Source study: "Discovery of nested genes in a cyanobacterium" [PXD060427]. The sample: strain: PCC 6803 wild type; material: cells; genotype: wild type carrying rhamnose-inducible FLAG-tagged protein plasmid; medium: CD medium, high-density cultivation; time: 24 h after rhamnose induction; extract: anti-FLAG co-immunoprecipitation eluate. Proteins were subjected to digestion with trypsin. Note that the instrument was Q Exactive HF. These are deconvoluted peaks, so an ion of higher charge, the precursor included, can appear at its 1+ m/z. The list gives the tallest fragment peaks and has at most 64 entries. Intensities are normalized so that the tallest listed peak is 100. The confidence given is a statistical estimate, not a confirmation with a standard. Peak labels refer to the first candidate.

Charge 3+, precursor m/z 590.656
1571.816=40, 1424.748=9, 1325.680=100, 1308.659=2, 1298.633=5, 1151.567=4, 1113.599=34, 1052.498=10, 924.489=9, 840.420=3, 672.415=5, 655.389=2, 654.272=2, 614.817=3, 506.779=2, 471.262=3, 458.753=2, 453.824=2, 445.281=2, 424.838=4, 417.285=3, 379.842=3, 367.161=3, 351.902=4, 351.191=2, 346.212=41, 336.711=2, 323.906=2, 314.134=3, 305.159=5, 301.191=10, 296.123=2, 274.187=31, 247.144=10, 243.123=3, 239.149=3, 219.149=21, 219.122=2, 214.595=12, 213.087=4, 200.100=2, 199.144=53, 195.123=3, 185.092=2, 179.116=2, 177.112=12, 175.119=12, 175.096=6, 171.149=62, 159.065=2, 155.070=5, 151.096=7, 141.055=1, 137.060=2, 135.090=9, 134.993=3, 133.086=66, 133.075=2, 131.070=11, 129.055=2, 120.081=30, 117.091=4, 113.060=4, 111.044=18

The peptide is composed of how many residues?
16 residues in total.

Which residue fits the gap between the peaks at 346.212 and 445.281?
A difference of 99.069 is observed; it matches valine (V), residue mass 99.068.

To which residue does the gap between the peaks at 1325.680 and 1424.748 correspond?
They sit 99.068 apart, and that matches valine (V) (residue mass 99.068).

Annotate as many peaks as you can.
175.119 y(1) +R | 274.187 y(2) +V | 672.415 y(5) +RLE | 336.711 y(5) 2+ | 471.262 y(8) 2+ +PGD | 506.779 y(9) 2+ +A | 1113.599 y(10) +T | 614.817 y(11) 2+ +D | 1325.680 y(12) +P | 1424.748 y(13) +V | 1571.816 y(14) +F | 199.144 b(2) +VV | 346.212 b(3) +F | 445.281 b(4) +V | 655.389 y(5)-NH3 | 924.489 y(8)-NH3 | 1308.659 y(12)-NH3 | 171.149 a(2) | 417.285 a(4) | 185.092 internal-PD-CO | 213.087 internal-PD | 219.149 internal-VF-CO | 247.144 internal-VF | 296.123 internal-PDT-H2O | 314.134 internal-PDT | 120.081 imm. F

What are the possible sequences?
VVFVPDTAPGDRLEVR
Estimated confidence: 99%

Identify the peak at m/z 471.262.
At m/z 471.262 the ion is y(8) 2+, which denotes the last 8 residues (PGDRLEVR), charge 2+.